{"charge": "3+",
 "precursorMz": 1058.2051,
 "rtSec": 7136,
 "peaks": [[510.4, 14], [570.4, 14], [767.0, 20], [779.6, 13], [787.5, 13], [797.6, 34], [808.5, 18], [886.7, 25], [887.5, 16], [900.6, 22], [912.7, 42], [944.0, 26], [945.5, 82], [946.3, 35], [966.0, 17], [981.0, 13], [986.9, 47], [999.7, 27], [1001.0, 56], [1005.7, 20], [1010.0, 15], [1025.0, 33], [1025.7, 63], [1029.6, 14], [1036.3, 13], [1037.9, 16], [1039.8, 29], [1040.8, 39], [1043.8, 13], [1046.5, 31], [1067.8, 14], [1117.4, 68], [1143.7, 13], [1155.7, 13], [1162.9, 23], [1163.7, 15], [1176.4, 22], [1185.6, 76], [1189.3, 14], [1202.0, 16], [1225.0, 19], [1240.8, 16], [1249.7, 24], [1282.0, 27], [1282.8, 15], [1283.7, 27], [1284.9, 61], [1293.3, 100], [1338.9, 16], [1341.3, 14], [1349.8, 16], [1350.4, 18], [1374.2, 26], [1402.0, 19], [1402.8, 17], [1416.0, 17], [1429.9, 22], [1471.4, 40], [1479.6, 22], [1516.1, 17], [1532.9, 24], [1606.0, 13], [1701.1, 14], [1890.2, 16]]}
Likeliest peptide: TIEMISEK(+8.01)VDEPFINQQHLDELEQLR(+10.01) 99%
Modified residues: a heavy SILAC label on K8 and a heavy SILAC label on R26 | Calculated mass: 3171.5877 Da | Mass error: +1.8 ppm | Protein match: Alpha-acetolactate synthase (alsS, A0A0H3KI69) | Neutral mass: 3171.593 Da
Fragment matches: y21++ (1293.3), y15++ (945.5), y19++ (1185.6), y18++ (1117.4), y8 (1025.7), y24+++ (986.9), y7 (912.7), y6 (797.6), b9 (1039.8), b11 (1283.7), y23+++ (944.0), b23++ (1374.2), y12 (1532.9), y20++ (1249.7), y9 (1162.9), y19-H2O++ (1176.4), y22+++ (900.6), y12++ (767.0), y20-H2O++ (1240.8), y15 (1890.2), y22++ (1349.8), y9 iso1 (1163.7), b5-H2O (570.4), y17++ (1067.8), y6-H2O (779.6)

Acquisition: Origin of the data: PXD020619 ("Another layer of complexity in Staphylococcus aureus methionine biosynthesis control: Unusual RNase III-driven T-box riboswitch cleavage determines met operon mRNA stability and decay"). organism=Staphylococcus aureus subsp. aureus str. Newman. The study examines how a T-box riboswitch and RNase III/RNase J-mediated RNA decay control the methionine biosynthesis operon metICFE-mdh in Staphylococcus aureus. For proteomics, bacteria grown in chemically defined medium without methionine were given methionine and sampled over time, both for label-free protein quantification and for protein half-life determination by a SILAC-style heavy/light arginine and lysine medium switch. The peptides come from proteins digested with trypsin. Fragmentation | CID. Expect fragment mass errors of up to 0.5 m/z.